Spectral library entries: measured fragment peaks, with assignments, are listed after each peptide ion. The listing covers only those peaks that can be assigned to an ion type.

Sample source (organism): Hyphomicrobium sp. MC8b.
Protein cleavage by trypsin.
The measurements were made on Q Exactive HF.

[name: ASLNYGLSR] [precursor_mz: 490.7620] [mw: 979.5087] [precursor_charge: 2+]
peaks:
- 86.097 = 100 "immonium L/I"
- 87.056 = 4 "immonium N"
- 112.087 = 2 "immonium R-NH3"
- 131.081 = 16 "a2"
- 136.076 = 7 "immonium Y"
- 141.065 = 5 "b2-H2O"
- 158.092 = 5 "y1-NH3"
- 159.076 = 10 "b2"
- 173.128 = 19 "internal SL-CO"
- 175.119 = 17 "y1"
- 183.113 = 5 "internal SL-H2O"
- 201.123 = 5 "internal SL"
- 228.134 = 11 "internal LN"
- 245.125 = 10 "y2-NH3"
- 250.118 = 5 "internal NY-CO"
- 254.150 = 9 "b3-H2O"
- 262.151 = 7 "y2"
- 278.112 = 8 "internal NY"
- 315.164 = 2 "internal SLN"
- 335.135 = 5 "internal NYG"
- 375.235 = 5 "y3"
- 415.229 = 4 "y4-NH3"
- 432.256 = 34 "y4"
- 578.295 = 2 "y5-NH3"
- 595.319 = 31 "y5"
- 692.336 = 13 "y6-NH3"
- 709.363 = 39 "y6"
- 805.418 = 1 "y7-NH3"
- 822.449 = 9 "y7"
//
Certainty: secure

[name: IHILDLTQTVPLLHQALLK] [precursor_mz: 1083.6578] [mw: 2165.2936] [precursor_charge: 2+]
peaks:
- 197.128 = 5 "internal VP"
- 211.144 = 5 "internal PL"
- 223.156 = 17 "a2"
- 251.150 = 100 "b2"
- 346.224 = 5 "b3-H2O"
- 364.234 = 77 "b3"
- 477.319 = 6 "b4"
- 479.259 = 10 "internal HILD"
- 589.339 = 10 "internal PLLHQ"
- 592.344 = 32 "b5"
- 660.382 = 11 "internal PLLHQA"
- 705.427 = 16 "b6"
- 709.431 = 16 "y6"
- 788.461 = 10 "b7-H2O"
- 806.479 = 10 "b7"
- 1017.566 = 13 "b9-H2O"
- 1032.657 = 62 "y9"
- 1035.590 = 5 "b9"
- 1116.629 = 11 "b10-H2O"
- 1131.715 = 11 "y10"
- 1232.757 = 16 "y11"
- 1343.792 = 9 "y12-NH3"
- 1360.814 = 5 "y12"
- 1461.888 = 22 "y13"
- 1574.933 = 10 "y14"
- 1689.970 = 16 "y15"
- 1803.066 = 11 "y16"
- 1916.132 = 6 "y17"
//
Certainty: secure

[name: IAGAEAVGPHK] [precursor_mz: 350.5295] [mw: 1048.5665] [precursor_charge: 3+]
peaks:
- 84.045 = 4 "immonium E-H2O"
- 84.081 = 27 "immonium K-NH3"
- 86.097 = 100 "immonium L/I"
- 102.055 = 13 "immonium E"
- 110.071 = 21 "immonium H"
- 129.102 = 42 "y1-H2O"
- 147.113 = 6 "y1"
- 157.134 = 11 "a2"
- 200.103 = 6 "internal AGA"
- 258.109 = 5 "internal GAE"
- 266.162 = 6 "y2-H2O"
- 284.171 = 9 "y2"
- 292.141 = 5 "internal GPH"
- 381.225 = 7 "y3"
- 438.247 = 15 "y4"
- 537.316 = 8 "y5"
- 608.352 = 9 "y6"
- 719.381 = 5 "y7-H2O"
- 737.389 = 5 "y7"
//
Certainty: secure

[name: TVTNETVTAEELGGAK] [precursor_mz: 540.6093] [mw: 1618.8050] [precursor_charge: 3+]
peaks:
- 129.102 = 42 "y1-H2O"
- 130.086 = 13 "y1-NH3"
- 145.097 = 26 "internal TA-CO"
- 147.113 = 20 "y1"
- 173.092 = 21 "internal TA"
- 173.128 = 100 "a2"
- 201.087 = 11 "internal AE"
- 201.123 = 38 "b2"
- 216.098 = 24 "internal TN"
- 218.150 = 9 "y2"
- 244.093 = 11 "internal NE"
- 275.171 = 13 "y3"
- 284.161 = 10 "b3-H2O"
- 327.129 = 15 "internal TNE-H2O"
- 330.128 = 6 "internal AEE"
- 332.193 = 53 "y4"
- 345.140 = 22 "internal TNE"
- 445.276 = 36 "y5"
- 556.310 = 11 "y6-H2O"
- 574.320 = 22 "y6"
- 703.361 = 34 "y7"
- 774.397 = 32 "y8"
- 875.446 = 37 "y9"
//
Certainty: secure